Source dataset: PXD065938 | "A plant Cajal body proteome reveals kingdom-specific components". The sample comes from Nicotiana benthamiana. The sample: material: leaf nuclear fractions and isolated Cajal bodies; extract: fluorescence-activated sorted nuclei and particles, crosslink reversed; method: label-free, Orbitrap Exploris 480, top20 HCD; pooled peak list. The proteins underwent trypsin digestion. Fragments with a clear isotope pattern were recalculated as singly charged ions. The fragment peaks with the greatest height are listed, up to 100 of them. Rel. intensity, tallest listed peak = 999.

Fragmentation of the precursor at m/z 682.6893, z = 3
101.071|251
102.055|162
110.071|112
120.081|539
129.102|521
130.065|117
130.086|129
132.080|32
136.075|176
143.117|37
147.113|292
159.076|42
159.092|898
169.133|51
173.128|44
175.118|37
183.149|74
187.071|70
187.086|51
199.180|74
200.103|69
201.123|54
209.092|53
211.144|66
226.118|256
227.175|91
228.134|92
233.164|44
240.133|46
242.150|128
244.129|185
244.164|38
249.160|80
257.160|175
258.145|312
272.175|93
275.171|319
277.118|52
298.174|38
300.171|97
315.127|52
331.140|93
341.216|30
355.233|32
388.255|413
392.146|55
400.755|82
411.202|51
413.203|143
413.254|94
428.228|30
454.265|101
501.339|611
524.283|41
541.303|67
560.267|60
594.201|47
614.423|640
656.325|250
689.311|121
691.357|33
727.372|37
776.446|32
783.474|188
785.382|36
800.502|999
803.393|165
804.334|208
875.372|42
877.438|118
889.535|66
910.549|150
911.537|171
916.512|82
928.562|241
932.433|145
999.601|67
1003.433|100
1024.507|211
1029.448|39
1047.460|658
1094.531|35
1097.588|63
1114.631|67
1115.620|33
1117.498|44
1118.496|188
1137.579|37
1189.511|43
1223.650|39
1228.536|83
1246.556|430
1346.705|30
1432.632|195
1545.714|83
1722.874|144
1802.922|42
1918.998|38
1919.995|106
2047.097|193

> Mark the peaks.
147.113 [y1], 275.171 [y2], 388.255 [y3], 501.339 [y4], 614.423 [y5], 800.502 [y6], 400.755 [y6 2+], 928.562 [y7], 999.601 [y8], 1114.631 [y9], 1802.922 [y15], 244.129 [b2], 454.265 [b4], 541.303 [b5], 656.325 [b6], 803.393 [b7], 932.433 [b8], 1047.460 [b9], 1118.496 [b10], 1246.556 [b11], 1432.632 [b12], 1545.714 [b13], 129.102 [y1-H2O], 130.086 [y1-NH3], 257.160 [y2-H2O], 258.145 [y2-NH3], 783.474 [y6-NH3], 911.537 [y7-NH3], 1097.588 [y9-NH3], 226.118 [b2-H2O], 785.382 [b7-H2O], 1029.448 [b9-H2O], 1228.536 [b11-H2O], 877.438 [b15-H2O 2+], 159.076 [DA-CO internal], 173.128 [LS-CO internal], 183.149 [PL-CO internal], 187.071 [DA internal], 199.180 [LL-CO internal], 200.103 [AQ internal], 201.123 [LS internal], 211.144 [PL internal], 227.175 [LL internal], 242.150 [IQ internal], 272.175 [WL-CO internal], 277.118 [FE internal], 298.174 [PLS internal], 300.171 [WL internal], 315.127 [DAQ internal], 355.233 [LIQ internal], 392.146 [DFE internal], 413.203 [PLSD internal], 413.254 [WLL internal], 428.228 [QWL internal], 560.267 [PLSDF internal], 689.311 [PLSDFE internal], 101.071 [immonium Q], 102.055 [immonium E], 120.081 [immonium F], 159.092 [immonium W]

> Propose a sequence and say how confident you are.
DKPLSDFEDAQWLLIQK
Confidence in the match: 0.99

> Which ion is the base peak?
At m/z 800.502: y6, corresponding to the last 6 residues (WLLIQK), charge 1+.

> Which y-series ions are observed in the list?
y1, y2, y3, y4, y5, y6, y7, y8, y9 and y15.

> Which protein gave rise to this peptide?
Transcription elongation factor spt6 (LOC104249461, A0A1U7YJD0, Nicotiana sylvestris), residues 630 to 646 (other genes whose proteins hold it: 2).